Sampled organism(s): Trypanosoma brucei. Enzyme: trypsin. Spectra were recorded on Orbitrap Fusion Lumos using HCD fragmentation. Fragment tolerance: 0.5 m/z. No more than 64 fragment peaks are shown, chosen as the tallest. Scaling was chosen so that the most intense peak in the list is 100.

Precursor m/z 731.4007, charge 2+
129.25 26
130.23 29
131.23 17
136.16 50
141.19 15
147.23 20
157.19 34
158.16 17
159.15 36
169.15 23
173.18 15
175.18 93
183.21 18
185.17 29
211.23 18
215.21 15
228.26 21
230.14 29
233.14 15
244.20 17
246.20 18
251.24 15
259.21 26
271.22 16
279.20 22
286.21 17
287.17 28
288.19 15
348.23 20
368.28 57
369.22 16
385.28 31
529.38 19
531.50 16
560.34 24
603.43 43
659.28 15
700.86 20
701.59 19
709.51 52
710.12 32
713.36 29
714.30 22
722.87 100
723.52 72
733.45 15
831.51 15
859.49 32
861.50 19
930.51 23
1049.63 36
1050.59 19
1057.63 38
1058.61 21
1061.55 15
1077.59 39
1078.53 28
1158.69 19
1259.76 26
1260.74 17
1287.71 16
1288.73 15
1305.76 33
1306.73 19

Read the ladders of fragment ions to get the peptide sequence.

The precursor, m/z 731.4007 with charge state 2+, has neutral mass 1460.787 Da.

y ladder, read from the C-terminal end, beginning with water plus a proton (19.018):
y1 175.18: +156.16 = R
y3 385.28: +210.10 = maybe L/I + P; order not shown
y5 603.43: +218.15 = maybe A + F, or A + M(+15.99), or M + S; order not shown
y7 861.50: +258.07 = possibly E + E
y9 1057.63: +196.13 = maybe P + V; order not shown
y10 1158.69: +101.06 = T
y11 1305.76: +147.07 = F
The whole peptide (MH+) lies 156.03 above the last y ion, matching R

b series read N-terminus first; origin at a proton (1.007):
b(n) 859.49: +858.48 = an unread stretch
b(n) 930.51: +71.02 = A
b(n) 1077.59: +147.08 = F
b(n) 1287.71: +210.12 = maybe L/I + P; order not shown
Step from the final b ion to the whole peptide (MH+ - H2O): 156.07 = R

Result: RFT[gap 196.13][gap 258.07]AF[gap 210.12]R, incomplete where a mass is shown.

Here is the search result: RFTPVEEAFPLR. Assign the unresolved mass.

196.13 = PV (calculated 196.121)
258.07 = EE (calculated 258.085)
210.12 = PL (calculated 210.137)
The whole peptide comes to 1460.778 Da, against 1460.787 measured.

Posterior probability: 99%
Annotated peaks: prec-H2O++ (722.87) | y(1) (175.18) | y(3)-NH3 (368.28) | y(5) (603.43) | b(9) (1077.59) | y(9) (1057.63) | y(1)-H2O (157.19) | y(11) (1305.76) | b(7) (859.49) | y(3) (385.28) | b(6)-NH3 (713.36) | b(2)-NH3 (287.17) | b(9) M+1 (1078.53) | a(11) (1259.76) | a(1) (129.25) | b(8) (930.51) | y(9) M+1 (1058.61) | y(10) (1158.69) | y(9)++ (529.38) | y(7) (861.50) | y(11) M+1 (1306.73) | b(2)-H2O (286.21) | b(11) (1287.71) | y(2)-NH3 (271.22) | y(3)-NH3 M+1 (369.22) | a(7) (831.51)